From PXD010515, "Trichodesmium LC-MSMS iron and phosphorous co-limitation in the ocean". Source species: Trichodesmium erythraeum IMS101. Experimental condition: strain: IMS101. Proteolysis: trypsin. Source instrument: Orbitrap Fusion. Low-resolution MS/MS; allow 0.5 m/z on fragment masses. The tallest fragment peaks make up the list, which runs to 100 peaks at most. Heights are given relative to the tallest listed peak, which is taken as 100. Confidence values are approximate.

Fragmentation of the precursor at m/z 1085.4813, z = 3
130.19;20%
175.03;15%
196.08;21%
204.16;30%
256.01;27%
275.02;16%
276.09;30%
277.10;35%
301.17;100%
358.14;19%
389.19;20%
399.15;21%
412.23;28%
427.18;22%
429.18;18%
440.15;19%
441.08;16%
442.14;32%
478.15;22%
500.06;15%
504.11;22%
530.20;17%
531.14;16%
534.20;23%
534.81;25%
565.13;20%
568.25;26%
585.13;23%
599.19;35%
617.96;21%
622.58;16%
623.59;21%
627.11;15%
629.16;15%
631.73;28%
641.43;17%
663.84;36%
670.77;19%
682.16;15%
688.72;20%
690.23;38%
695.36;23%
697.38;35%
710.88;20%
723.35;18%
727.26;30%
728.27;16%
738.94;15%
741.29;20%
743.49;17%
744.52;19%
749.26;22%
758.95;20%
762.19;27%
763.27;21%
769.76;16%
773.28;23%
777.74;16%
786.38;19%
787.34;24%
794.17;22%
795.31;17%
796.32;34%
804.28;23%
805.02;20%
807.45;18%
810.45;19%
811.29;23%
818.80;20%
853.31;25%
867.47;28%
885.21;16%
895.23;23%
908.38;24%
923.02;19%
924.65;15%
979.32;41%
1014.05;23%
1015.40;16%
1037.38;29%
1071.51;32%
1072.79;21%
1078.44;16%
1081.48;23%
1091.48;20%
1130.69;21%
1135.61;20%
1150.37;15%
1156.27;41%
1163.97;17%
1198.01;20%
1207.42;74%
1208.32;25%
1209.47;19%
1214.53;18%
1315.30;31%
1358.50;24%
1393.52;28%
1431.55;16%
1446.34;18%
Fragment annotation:
204.16	y2 +GK
301.17	y3 +P
429.18	y4 +Q
530.20	y5 +T
690.23	y6 +C(+57.02)
979.32	y8 +C(+57.02)E
1150.37	y10 +GN
1207.42	y11 +G
277.10	b2 +EM(+15.99)
908.38	b7
631.73	b11++
1081.48	b21++
412.23	y4-NH3
358.14	b3-H2O
923.02	b17-H2O++
1208.32	y11 iso1
Candidate sequences: {"EM(+15.99)VEQM(+15.99)KPGTVIVDMAAGQGGNC(+57.02)EC(+57.02)TQPGK": "almost certain, 98%"}
Mods: oxidation on M2, oxidation on M6, carbamidomethylation on C23 and carbamidomethylation on C25
Molecular formula: C130H216N38O49S5
Theoretical neutral mass: 3253.4182 Da
Precursor error: +1.2 ppm
Matched intensity: 23%
Bonds covered: 12 of 29
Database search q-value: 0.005
Order not shown by the fragments: E1-M2, V3-K7, P8-V11, I12-Q19, C23-E24, G29-K30